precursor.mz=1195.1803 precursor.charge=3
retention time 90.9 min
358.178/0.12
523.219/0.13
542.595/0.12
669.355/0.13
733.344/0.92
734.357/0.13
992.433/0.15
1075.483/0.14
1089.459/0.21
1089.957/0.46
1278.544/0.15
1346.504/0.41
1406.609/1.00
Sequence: DLEAHPAEESQAQPPAYDEDDEAGADVPLM(+15.99)DNK
Estimated probability: 0.60
Precursor neutral mass: 3582.519 Da
Interpreted peaks: [(1406.609, "b13"), (733.344, "y6"), (1089.957, "y20^2+i"), (1089.459, "y20^2"), (1278.544, "b12"), (992.433, "b9"), (669.355, "y6-64"), (523.219, "y4"), (734.357, "b7"), (358.178, "y3-18")]

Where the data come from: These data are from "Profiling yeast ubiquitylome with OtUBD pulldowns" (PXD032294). Sample source (organism): Saccharomyces cerevisiae. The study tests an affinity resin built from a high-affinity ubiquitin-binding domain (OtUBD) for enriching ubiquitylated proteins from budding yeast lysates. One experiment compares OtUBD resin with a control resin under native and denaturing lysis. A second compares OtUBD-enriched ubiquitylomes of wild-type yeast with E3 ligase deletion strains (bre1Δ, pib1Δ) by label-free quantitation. Experimental condition: material: whole cell lysate, affinity pulldown eluate; medium: YPD; time: mid-exponential phase. Proteins were digested with trypsin. MS used: Q Exactive.